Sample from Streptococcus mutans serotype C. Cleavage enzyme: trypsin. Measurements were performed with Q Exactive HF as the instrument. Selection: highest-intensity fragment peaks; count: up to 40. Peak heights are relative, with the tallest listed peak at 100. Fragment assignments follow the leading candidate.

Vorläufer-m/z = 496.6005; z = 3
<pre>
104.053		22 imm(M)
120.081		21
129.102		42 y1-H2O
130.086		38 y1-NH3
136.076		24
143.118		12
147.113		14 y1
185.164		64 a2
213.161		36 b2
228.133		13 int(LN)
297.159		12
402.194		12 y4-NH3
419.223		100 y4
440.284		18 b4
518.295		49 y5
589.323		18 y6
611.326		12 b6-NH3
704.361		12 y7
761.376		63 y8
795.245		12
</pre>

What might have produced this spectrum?
IVLNMGVGDAVSNAK
Certainty: 99%

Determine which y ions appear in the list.
y1, y4, y5, y6, y7 and y8.